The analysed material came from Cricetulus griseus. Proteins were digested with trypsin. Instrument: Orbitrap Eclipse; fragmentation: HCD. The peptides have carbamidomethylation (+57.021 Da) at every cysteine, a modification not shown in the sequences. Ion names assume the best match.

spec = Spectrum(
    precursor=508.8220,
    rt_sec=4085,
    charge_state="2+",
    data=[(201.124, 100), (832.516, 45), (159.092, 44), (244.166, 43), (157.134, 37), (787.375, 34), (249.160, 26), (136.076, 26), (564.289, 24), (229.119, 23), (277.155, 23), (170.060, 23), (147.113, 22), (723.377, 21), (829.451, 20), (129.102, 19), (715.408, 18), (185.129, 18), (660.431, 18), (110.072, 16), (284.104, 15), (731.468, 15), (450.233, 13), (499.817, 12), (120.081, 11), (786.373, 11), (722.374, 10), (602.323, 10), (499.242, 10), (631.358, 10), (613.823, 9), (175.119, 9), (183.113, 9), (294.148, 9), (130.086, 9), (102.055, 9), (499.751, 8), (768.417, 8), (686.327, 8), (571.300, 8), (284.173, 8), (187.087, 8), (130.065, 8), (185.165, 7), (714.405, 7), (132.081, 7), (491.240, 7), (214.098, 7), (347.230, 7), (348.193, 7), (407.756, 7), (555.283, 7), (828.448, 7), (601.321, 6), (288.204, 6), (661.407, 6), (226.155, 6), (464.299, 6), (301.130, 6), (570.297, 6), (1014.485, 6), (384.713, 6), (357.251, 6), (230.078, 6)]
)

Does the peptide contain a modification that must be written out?
None.

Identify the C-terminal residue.
Lysine (K)

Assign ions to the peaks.
y1-H2O 129.10, y1-NH3 130.09, y1 147.11, a2 157.13, b2 185.13, y3 347.23, y8-H2O++ 407.76, y9-H2O++ 464.30, precursor-H2O++ 499.82, y6 660.43, y7 731.47, y8 832.52

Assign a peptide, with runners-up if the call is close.
ALTASLLSIK, 0.99
Probably mixed in: WNLDELPK (2+), giving y2 244.17, b2 301.13, y3 357.25, y5 601.32, y6 714.41, y7 828.45